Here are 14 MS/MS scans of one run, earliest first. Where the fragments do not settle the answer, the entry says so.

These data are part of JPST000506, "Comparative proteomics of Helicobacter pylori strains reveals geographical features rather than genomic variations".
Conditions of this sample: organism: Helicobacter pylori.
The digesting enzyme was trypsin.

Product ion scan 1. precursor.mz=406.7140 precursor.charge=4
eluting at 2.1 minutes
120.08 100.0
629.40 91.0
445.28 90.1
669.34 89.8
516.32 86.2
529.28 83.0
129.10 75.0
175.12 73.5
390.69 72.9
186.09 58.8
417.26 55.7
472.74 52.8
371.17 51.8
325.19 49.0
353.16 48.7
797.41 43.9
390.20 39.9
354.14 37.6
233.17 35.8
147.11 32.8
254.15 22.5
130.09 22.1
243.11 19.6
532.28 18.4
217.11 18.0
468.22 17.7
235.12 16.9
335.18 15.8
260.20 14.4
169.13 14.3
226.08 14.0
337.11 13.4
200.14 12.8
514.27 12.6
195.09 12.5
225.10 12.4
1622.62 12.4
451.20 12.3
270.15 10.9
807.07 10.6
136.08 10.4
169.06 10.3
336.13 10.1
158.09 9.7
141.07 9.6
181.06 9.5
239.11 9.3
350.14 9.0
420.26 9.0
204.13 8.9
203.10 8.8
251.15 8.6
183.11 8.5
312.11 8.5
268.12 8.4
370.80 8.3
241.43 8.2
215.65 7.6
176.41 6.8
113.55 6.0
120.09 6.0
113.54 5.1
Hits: {"QNQPVLFQHDNKR": "99%"}
PTMs: none
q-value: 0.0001
Interpreted peaks: {"y1": 175.12, "y3": 417.26, "y4": 532.28, "y5": 669.34, "y5^2": 335.18, "y6": 797.41, "y7^2": 472.74, "y8^2": 529.28, "b2": 243.11, "b3": 371.17, "b4": 468.22, "y1-NH3": 158.09, "y6-H2O^2": 390.20, "y6-NH3^2": 390.69, "b2-H2O": 225.10, "b2-NH3": 226.08, "b3-H2O": 353.16, "b3-NH3": 354.14, "b4-NH3": 451.20, "internal QPV": 325.19, "immonium F": 120.08}

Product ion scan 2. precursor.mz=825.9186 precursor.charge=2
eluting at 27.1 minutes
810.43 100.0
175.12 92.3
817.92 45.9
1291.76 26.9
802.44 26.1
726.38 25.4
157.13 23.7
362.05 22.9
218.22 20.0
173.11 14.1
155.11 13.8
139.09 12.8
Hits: {"AIENLANDHNIRDR": "60%"}
Interpreted peaks: {"y1": 175.12, "y6": 810.43, "b7": 726.38, "a2": 157.13}

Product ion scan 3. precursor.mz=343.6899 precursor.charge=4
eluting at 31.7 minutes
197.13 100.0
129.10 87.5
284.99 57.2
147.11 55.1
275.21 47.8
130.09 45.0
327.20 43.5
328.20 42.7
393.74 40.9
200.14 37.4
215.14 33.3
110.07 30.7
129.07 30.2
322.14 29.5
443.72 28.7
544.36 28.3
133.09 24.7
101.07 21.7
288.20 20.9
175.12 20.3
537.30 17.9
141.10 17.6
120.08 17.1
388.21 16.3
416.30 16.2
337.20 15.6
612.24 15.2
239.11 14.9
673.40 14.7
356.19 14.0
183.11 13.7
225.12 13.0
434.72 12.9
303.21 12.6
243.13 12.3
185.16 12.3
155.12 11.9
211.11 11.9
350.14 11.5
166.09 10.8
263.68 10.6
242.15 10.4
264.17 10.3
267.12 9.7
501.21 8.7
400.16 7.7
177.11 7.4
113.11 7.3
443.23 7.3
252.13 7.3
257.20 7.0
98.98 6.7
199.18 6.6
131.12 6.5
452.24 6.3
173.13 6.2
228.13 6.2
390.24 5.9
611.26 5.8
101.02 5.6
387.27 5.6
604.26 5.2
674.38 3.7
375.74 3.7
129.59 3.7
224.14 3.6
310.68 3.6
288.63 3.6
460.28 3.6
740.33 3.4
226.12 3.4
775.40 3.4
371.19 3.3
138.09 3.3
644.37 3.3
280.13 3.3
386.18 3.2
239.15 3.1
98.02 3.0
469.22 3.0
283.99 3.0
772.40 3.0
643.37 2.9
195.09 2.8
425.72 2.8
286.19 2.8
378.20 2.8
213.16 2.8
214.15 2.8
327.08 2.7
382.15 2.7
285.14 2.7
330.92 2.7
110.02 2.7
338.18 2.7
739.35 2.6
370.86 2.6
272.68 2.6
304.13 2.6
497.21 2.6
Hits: {"NLQLQTHFDKK": "99%"}
PTMs: none
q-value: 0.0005
Interpreted peaks: {"y1": 147.11, "y2": 275.21, "y3": 390.24, "y4": 537.30, "y6": 775.40, "y6^2": 388.21, "y7^2": 452.24, "b2": 228.13, "b3": 356.19, "y1-H2O": 129.10, "y1-NH3": 130.09, "y2-H2O": 257.20, "y2-NH3^2": 129.59, "y7-H2O^2": 443.23, "y7-NH3^2": 443.72, "b2-NH3": 211.11, "b3-H2O": 338.18, "a2": 200.14, "a3": 328.20, "internal THF": 386.18, "internal HFD": 400.16, "internal THFD": 501.21, "immonium Q": 101.07, "immonium H": 110.07, "immonium F": 120.08}

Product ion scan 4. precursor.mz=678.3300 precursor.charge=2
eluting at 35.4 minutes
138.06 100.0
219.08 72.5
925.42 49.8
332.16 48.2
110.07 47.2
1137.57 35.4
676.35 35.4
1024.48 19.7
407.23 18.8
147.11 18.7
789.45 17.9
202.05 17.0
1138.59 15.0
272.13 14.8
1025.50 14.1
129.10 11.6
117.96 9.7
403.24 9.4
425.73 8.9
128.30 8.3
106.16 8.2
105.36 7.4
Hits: {"AM(+15.99)LVNDTTSPYK": "90%"}
PTMs: oxidation on M2
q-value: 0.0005
Interpreted peaks: {"y1": 147.11, "y3": 407.23, "y8": 925.42, "y9": 1024.48, "y10": 1137.57, "b2": 219.08, "b3": 332.16, "y1-H2O": 129.10}

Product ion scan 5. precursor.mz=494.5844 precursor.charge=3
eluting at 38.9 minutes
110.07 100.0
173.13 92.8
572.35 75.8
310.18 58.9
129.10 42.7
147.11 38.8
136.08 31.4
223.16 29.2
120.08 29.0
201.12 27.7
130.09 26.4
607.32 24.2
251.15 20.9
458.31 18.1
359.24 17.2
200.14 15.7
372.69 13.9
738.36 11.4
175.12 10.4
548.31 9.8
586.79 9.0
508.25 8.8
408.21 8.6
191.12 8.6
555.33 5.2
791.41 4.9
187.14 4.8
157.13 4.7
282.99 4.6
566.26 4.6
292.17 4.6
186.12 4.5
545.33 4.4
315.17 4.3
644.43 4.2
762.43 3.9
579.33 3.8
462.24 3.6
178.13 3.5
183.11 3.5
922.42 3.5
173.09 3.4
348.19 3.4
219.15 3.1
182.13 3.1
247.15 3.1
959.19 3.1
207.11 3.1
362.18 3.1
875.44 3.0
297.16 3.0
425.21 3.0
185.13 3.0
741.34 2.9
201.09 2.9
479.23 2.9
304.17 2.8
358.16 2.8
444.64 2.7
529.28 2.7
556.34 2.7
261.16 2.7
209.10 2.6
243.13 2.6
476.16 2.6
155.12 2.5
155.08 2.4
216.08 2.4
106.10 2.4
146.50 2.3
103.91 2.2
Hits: {"HIEQVHALEDYK": "99%"}
PTMs: none
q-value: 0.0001
Interpreted peaks: {"y1": 147.11, "y2": 310.18, "y3": 425.21, "y6": 738.36, "y7": 875.44, "b2": 251.15, "b4": 508.25, "b5": 607.32, "b6^2": 372.69, "b7^2": 408.21, "b9^2": 529.28, "b10^2": 586.79, "y1-H2O": 129.10, "y1-NH3": 130.09, "y2-H2O": 292.17, "b3-H2O": 362.18, "a2": 223.16, "a5": 579.33, "internal AL-CO": 157.13, "internal AL": 185.13, "internal HA": 209.10, "internal IE": 243.13, "internal LED": 358.16, "immonium H": 110.07, "immonium Y": 136.08}

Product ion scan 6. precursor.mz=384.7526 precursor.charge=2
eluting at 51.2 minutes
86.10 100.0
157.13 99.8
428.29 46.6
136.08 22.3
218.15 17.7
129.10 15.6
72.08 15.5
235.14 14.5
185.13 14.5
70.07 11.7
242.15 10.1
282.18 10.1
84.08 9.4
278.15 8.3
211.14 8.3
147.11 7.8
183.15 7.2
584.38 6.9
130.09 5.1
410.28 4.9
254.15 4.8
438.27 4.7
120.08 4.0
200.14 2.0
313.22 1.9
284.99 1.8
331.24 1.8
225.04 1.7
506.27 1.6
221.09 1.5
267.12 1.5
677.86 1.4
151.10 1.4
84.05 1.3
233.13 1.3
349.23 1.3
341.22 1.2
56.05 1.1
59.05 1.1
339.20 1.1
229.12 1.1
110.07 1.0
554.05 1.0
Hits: {"ALGVPLAK": "99%"}
PTMs: none
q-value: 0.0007
Interpreted peaks: {"y1": 147.11, "y2": 218.15, "y3": 331.24, "y4": 428.29, "y6": 584.38, "y7^2": 349.23, "b2": 185.13, "b3": 242.15, "b4": 341.22, "b5": 438.27, "y1-H2O": 129.10, "y1-NH3": 130.09, "y2-H2O": 200.14, "y3-H2O": 313.22, "y4-H2O": 410.28, "a2": 157.13, "internal PL-CO": 183.15, "internal PL": 211.14, "internal GVP": 254.15, "internal PLA": 282.18, "immonium P": 70.07, "immonium V": 72.08, "immonium K-NH3": 84.08, "immonium L/I": 86.10}

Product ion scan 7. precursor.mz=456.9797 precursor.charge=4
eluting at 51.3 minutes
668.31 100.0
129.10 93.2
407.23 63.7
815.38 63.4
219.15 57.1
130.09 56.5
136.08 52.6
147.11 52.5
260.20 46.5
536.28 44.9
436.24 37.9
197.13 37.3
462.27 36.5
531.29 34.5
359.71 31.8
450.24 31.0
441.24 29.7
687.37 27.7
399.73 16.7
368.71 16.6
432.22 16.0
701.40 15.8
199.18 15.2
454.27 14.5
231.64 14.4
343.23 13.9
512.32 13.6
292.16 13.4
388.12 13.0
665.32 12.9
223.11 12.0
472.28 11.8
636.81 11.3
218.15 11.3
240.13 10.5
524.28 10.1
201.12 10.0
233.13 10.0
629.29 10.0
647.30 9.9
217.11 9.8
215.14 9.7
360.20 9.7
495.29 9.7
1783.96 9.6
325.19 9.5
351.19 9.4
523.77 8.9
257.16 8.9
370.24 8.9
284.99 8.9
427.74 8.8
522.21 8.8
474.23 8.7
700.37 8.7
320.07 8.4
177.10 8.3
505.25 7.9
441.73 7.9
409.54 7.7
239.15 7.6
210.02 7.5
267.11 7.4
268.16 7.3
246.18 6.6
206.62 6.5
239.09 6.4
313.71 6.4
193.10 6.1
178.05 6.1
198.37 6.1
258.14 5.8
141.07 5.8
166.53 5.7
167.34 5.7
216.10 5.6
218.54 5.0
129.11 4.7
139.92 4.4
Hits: {"KQIAAHSYFNEEM(+15.99)IK": "99%"}
PTMs: oxidation on M13
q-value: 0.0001
Interpreted peaks: {"y1": 147.11, "y2": 260.20, "y3": 407.23, "y4": 536.28, "y5": 665.32, "b2": 257.16, "b3": 370.24, "b5": 512.32, "b6^2": 325.19, "b7^2": 368.71, "b8^2": 450.24, "b9^2": 523.77, "y1-H2O": 129.10, "y1-NH3": 130.09, "y3-CH4SO": 343.23, "y5-H2O": 647.30, "b2-H2O": 239.15, "b2-NH3": 240.13, "b5-NH3": 495.29, "b7-H2O^2": 359.71, "b7-NH3^2": 360.20, "b8-H2O^2": 441.24, "b8-NH3^2": 441.73, "b11-NH3^2": 636.81, "immonium Y": 136.08, "b9^2 isotope": 524.28}

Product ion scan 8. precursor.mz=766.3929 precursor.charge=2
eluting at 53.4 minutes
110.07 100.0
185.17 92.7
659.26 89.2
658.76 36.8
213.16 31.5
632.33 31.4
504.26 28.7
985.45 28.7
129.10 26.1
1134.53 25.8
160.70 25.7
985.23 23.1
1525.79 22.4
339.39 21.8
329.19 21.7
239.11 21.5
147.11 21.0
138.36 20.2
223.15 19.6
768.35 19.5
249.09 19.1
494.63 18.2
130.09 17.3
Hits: {"VLNAM(+15.99)QQVQLDEK": "90%"}
PTMs: oxidation on M5
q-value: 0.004
Interpreted peaks: {"y1": 147.11, "y4": 504.26, "y5": 632.33, "y9": 1134.53, "b2": 213.16, "y1-H2O": 129.10, "y1-NH3": 130.09, "a2": 185.17}

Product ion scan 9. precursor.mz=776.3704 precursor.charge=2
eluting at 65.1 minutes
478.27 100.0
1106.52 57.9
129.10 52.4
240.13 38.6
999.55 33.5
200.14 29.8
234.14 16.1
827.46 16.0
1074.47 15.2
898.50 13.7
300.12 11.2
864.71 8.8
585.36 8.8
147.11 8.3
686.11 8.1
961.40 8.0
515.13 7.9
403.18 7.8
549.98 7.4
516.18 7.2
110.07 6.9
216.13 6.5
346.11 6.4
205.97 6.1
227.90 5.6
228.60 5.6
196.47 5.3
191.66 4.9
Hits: {"TSEKPC(+57.02)EEIPFSK": "90%"}
PTMs: carbamidomethylation on C6
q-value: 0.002
Interpreted peaks: {"y1": 147.11, "y2": 234.14, "y4": 478.27, "y9": 1106.52, "b8": 961.40, "b9": 1074.47, "y1-H2O": 129.10, "y2-H2O": 216.13, "b3-H2O": 300.12, "internal PC(+57.02)EE": 516.18}

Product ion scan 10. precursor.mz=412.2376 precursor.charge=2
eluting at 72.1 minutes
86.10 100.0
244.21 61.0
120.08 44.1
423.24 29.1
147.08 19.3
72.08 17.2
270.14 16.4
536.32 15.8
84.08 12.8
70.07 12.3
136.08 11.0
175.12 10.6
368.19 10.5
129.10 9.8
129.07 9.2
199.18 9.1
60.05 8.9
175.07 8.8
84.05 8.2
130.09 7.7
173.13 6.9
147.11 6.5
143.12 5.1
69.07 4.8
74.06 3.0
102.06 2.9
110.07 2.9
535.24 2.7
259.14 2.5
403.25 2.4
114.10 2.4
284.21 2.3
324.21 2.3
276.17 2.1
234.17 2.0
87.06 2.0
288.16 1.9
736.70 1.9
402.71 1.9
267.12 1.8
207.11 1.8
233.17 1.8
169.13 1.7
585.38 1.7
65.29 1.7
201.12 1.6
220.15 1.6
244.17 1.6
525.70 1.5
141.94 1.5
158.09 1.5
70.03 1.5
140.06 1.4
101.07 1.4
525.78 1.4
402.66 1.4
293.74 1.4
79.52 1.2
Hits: {"SSILFTR": "98%"}
PTMs: none
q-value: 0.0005
Interpreted peaks: {"y1": 175.12, "y2": 276.17, "y3": 423.24, "y4": 536.32, "b2": 175.07, "b3": 288.16, "y1-NH3": 158.09, "y2-NH3": 259.14, "b3-H2O": 270.14, "a1": 60.05, "a2": 147.08, "internal SI-CO": 173.13, "internal SI": 201.12, "immonium T": 74.06, "immonium L/I": 86.10, "immonium F": 120.08}

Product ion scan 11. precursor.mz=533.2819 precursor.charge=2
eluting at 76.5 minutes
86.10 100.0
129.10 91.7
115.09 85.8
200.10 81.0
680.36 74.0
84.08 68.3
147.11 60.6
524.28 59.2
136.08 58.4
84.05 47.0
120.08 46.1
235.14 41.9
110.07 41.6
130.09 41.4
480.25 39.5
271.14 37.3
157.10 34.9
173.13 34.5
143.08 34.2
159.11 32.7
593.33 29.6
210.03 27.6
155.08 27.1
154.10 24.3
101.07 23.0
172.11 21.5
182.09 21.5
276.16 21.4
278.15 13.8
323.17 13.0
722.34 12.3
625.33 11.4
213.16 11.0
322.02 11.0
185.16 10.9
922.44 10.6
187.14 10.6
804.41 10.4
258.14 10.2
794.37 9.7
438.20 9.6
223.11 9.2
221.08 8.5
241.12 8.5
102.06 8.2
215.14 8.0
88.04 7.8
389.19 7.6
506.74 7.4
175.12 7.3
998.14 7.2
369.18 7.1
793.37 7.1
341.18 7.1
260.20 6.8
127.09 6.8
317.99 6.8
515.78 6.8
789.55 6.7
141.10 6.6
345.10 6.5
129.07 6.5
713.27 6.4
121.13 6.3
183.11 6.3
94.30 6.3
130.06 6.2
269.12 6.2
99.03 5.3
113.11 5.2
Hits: {"QASVSLGFEK": "99%"}
PTMs: none
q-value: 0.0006
Interpreted peaks: {"y1": 147.11, "y2": 276.16, "y4": 480.25, "y5": 593.33, "y6": 680.36, "b2": 200.10, "y1-H2O": 129.10, "y1-NH3": 130.09, "y2-H2O": 258.14, "b2-H2O": 182.09, "b3-H2O": 269.12, "b4-NH3": 369.18, "b7-H2O": 625.33, "a1": 101.07, "a2": 172.11, "precursor-H2O^2": 524.28, "immonium E-H2O": 84.05, "immonium K-NH3": 84.08, "immonium L/I": 86.10, "immonium E": 102.06, "immonium F": 120.08}

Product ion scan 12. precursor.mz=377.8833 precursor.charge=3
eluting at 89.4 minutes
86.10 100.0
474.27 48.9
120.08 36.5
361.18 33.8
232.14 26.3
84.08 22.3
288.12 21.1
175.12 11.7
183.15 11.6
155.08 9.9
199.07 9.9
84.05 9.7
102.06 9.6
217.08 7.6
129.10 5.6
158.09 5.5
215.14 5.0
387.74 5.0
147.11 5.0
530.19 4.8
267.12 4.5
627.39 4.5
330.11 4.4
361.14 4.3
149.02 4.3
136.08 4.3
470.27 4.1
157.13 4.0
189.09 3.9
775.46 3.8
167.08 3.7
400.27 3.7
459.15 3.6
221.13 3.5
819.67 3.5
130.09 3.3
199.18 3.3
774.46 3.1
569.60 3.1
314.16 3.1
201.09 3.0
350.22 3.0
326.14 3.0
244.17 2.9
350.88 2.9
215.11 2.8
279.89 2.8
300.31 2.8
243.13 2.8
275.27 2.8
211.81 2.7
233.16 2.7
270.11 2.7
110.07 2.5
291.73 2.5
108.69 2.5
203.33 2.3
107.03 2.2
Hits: {"M(+15.99)PLFNLRPK": "95%"}
PTMs: oxidation on M1
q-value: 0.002
Interpreted peaks: {"y1": 147.11, "y2": 244.17, "y3": 400.27, "y5": 627.39, "y6": 774.46, "y6^2": 387.74, "y1-H2O": 129.10, "y1-NH3": 130.09, "immonium K-NH3": 84.08, "immonium L/I": 86.10, "immonium F": 120.08}

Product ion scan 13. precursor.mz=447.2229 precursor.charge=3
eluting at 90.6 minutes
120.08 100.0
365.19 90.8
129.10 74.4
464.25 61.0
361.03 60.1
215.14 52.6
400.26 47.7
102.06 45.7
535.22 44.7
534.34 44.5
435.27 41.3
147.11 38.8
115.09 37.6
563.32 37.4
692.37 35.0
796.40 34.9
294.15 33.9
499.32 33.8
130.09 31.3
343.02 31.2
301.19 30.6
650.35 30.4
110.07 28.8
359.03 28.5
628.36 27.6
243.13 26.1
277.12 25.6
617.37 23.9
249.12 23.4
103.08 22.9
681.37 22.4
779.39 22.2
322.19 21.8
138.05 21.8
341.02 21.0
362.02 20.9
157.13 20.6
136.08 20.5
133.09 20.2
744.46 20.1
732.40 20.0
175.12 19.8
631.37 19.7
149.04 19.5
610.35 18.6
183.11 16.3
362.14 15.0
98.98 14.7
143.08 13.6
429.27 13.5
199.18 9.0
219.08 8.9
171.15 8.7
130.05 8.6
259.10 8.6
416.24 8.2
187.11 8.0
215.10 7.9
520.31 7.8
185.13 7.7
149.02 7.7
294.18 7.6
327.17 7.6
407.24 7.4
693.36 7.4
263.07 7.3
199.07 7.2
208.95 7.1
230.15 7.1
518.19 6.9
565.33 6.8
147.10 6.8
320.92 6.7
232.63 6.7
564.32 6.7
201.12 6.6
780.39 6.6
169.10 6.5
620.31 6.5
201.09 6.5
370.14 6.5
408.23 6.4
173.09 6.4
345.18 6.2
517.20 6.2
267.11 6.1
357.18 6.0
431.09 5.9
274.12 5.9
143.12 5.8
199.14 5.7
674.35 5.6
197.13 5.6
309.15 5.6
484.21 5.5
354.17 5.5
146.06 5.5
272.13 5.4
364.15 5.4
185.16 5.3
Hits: {"FESNGLEVVAM(+15.99)K": "99%"}
PTMs: oxidation on M11
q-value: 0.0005
Interpreted peaks: {"y1": 147.11, "y2": 294.15, "y3": 365.19, "y4": 464.25, "y4^2": 232.63, "y5": 563.32, "y6": 692.37, "b2": 277.12, "b3": 364.15, "b5": 535.22, "y1-H2O": 129.10, "y1-NH3": 130.09, "y2-CH4SO": 230.15, "y3-CH4SO": 301.19, "y4-CH4SO": 400.26, "y5-CH4SO": 499.32, "y6-CH4SO": 628.36, "y6-H2O": 674.35, "b5-H2O": 517.20, "b5-NH3": 518.19, "a2": 249.12, "internal SNG": 259.10, "immonium E": 102.06, "immonium F": 120.08}

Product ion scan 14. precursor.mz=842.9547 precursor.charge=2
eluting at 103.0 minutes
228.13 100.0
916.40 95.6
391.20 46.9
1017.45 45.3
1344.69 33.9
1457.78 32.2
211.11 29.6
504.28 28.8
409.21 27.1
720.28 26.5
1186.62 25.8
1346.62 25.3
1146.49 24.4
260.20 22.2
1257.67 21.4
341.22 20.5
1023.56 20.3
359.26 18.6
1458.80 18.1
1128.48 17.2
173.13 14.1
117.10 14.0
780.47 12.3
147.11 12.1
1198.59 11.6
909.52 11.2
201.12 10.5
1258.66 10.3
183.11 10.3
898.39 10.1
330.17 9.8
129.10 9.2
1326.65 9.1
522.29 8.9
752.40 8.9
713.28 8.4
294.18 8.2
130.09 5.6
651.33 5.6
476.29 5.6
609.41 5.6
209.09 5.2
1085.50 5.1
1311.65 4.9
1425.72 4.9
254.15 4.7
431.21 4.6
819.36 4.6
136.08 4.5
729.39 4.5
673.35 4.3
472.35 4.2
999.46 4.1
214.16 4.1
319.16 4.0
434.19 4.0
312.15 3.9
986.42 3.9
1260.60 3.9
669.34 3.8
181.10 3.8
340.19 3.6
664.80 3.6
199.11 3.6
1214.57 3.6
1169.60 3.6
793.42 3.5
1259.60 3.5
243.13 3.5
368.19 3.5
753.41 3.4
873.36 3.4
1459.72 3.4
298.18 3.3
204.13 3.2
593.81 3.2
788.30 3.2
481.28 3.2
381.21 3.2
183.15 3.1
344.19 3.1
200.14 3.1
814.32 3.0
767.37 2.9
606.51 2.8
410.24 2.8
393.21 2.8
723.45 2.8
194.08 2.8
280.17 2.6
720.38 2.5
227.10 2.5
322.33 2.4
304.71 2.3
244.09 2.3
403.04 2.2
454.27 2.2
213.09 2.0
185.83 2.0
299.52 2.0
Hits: {"VQLSAYNEGNHIVIK": "99%"}
PTMs: none
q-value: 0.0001
Interpreted peaks: {"y1": 147.11, "y2": 260.20, "y3": 359.26, "y4": 472.35, "y5": 609.41, "y6": 723.45, "y7": 780.47, "y8": 909.52, "y9": 1023.56, "y10": 1186.62, "y10^2": 593.81, "y11": 1257.67, "y12": 1344.69, "y13": 1457.78, "y13^2": 729.39, "y14^2": 793.42, "b2": 228.13, "b3": 341.22, "b12": 1326.65, "b13": 1425.72, "y1-H2O": 129.10, "y1-NH3": 130.09, "y10-NH3": 1169.60, "y13-H2O^2": 720.38, "b2-NH3": 211.11, "b4-H2O": 410.24, "b5-H2O": 481.28, "a2": 200.14, "immonium Y": 136.08}
Probably co-isolated: EPISLETPVGNDDDGK/2 at m/z 843.40, with y2 204.13, b2 227.10, y3 319.16, b3 340.19, y4 434.19, b6 669.34, y7 720.28, y9 916.40, y10 1017.45, y11 1146.49